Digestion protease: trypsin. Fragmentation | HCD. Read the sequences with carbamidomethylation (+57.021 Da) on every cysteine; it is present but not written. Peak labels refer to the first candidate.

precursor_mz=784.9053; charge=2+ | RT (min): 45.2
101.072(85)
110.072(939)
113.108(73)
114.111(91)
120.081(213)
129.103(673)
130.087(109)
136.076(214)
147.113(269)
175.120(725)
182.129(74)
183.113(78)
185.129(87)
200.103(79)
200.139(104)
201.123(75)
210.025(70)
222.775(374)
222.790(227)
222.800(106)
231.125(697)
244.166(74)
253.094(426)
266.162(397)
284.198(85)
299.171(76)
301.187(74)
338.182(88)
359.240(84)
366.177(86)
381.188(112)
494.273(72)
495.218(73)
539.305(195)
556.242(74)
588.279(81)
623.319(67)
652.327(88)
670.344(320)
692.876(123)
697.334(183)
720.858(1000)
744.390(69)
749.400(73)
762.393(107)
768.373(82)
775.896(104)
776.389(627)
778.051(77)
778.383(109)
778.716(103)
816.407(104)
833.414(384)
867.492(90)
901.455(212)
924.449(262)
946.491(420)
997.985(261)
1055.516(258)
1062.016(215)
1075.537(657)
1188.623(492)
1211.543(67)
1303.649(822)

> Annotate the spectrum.
175.120: y1+ +R, 539.305: y4+ +HLN, 670.344: y5+ +M, 833.414: y6+ +Y, 946.491: y7+ +L, 1075.537: y8+ +E, 1188.623: y9+ +I, 1303.649: y10+ +D, 652.327: y10++, 720.858: y11++ +H, 266.162: b2+ +KH, 381.188: b3+ +D, 494.273: b4+ +I, 623.319: b5+ +E, 775.896: precursor-H2O++, 776.389: precursor-NH3++, 253.094: int. HD, 366.177: int. HDI, 495.218: int. HDIE, 110.072: immonium H, 136.076: immonium Y

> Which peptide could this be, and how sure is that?
KHDIELYMHLNR, confident

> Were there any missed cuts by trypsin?
1, after K1.

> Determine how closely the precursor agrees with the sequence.
Error in ppm: +2.0 (calculated m/z 784.9037).